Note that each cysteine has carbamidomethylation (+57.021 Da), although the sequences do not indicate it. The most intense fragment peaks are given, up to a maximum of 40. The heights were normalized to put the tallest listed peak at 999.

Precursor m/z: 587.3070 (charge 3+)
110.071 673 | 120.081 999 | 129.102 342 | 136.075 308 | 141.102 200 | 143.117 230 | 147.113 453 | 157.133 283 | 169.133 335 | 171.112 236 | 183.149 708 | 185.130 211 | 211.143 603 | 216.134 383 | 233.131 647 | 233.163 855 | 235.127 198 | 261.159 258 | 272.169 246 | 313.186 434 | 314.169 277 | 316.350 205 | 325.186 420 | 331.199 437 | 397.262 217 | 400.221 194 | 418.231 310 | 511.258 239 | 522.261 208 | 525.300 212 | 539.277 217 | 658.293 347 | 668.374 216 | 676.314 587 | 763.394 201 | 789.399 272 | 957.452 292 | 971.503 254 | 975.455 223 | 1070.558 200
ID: LFTPLNVDAIEESPSK (90%)
Molecular formula: C79H126N18O27 | Theoretical neutral mass: 1758.9040 Da | Intensity explained: 62% | Order not shown by the fragments: L1-F2, T3-V7, D8-A9, P14-S15
Peak identities:
110.071 673 = none | 120.081 999 = immonium F | 129.102 342 = y1-H2O | 136.075 308 = none | 141.102 200 = none | 143.117 230 = none | 147.113 453 = y1 | 157.133 283 = int AI-CO | 169.133 335 = none | 171.112 236 = none | 183.149 708 = int PL-CO | 185.130 211 = int AI | 211.143 603 = int PL | 216.134 383 = y2-H2O | 233.131 647 = none | 233.163 855 = a2 | 235.127 198 = none | 261.159 258 = b2 | 272.169 246 = none | 313.186 434 = y3-H2O | 314.169 277 = y3-NH3 | 316.350 205 = none | 325.186 420 = int PLN | 331.199 437 = y3 | 397.262 217 = none | 400.221 194 = y4-H2O | 418.231 310 = y4 | 511.258 239 = none | 522.261 208 = none | 525.300 212 = none | 539.277 217 = none | 658.293 347 = none | 668.374 216 = b6-H2O | 676.314 587 = y6 | 763.394 201 = none | 789.399 272 = y7 | 957.452 292 = y9-H2O | 971.503 254 = none | 975.455 223 = y9 | 1070.558 200 = none

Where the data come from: The sample: run type: standard. Spectra were acquired by HCD fragmentation. Source: synthetic peptides.